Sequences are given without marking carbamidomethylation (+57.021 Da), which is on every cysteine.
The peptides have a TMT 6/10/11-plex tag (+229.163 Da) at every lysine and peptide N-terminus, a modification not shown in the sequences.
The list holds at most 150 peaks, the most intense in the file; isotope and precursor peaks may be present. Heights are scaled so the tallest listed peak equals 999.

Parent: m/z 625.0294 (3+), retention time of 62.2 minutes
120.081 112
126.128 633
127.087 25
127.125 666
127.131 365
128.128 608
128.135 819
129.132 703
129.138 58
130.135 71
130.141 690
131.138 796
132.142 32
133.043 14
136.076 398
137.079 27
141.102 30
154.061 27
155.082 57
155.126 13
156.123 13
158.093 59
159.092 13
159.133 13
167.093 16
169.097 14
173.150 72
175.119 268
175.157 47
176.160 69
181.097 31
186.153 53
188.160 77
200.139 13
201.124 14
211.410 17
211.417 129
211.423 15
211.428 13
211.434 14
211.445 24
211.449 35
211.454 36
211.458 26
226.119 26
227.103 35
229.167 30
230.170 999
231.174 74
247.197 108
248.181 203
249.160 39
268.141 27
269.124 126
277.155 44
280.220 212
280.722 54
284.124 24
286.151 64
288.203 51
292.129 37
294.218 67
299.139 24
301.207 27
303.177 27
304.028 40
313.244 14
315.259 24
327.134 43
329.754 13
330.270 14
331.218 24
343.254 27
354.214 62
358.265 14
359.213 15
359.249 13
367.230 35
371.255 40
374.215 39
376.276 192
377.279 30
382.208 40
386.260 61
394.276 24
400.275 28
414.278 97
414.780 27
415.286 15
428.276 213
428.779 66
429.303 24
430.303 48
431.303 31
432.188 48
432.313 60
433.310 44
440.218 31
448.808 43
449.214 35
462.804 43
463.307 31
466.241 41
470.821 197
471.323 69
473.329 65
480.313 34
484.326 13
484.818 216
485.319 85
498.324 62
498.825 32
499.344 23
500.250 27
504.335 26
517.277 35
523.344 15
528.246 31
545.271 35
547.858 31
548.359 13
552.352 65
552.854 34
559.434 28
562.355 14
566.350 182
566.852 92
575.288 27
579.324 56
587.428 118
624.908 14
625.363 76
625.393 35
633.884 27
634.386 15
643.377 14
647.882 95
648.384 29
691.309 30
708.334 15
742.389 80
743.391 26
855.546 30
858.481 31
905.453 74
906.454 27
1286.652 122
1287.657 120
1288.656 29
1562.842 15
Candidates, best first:
1) KPGNIYYLYQR 99%
Formula: C83[13C]8H139N19[15N]2O21
Calculated monoisotopic mass: 1872.0663 Da
Precursor error: +0.0 ppm
Explained intensity: 69%
Species: Mus musculus
Neutral mass: 1872.066 Da
Ions assigned: reporter ion 126.128; reporter ion 127.125; reporter ion 127.131; reporter ion 128.128; reporter ion 128.135; reporter ion 129.132; reporter ion 129.138; reporter ion 130.135; reporter ion 130.141; reporter ion 131.138; reporter ion iso1 132.142; imm(Y) 136.076; imm(Y) iso1 137.079; y1-NH3 158.093; y1 175.119; tag ion 230.170; tag ion iso1 231.174; internal-PGN 269.124; y2-NH3 286.151; b1^2 294.218; y2 303.177; b3^2 371.255; internal-PGNI 382.208; b4^2 428.276; b4^2 iso1 428.779; internal-IYY 440.218; y3-NH3 449.214; y3 466.241; b5^2 484.818; b5^2 iso1 485.319; internal-PGNIY 545.271; a1 559.434; b6^2 566.350; b6^2 iso1 566.852; y4 579.324; b1 587.428; b7^2 647.882; b7^2 iso1 648.384; internal-PGNIYY 708.334; y5 742.389; y5 iso1 743.391; b4 855.546; y6 905.453; y6 iso1 906.454; y10 1286.652; y10 iso1 1287.657; y10 iso2 1288.656

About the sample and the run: The biological source of the sample is Mus musculus. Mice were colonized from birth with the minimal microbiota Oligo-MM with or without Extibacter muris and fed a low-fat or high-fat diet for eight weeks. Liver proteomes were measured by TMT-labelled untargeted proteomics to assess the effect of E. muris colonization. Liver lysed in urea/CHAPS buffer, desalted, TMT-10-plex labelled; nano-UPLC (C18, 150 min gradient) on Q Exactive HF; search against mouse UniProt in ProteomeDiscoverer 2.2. Conditions of this sample: material: liver. The peptides result from digestion with trypsin. Acquisition was done on Q Exactive HF.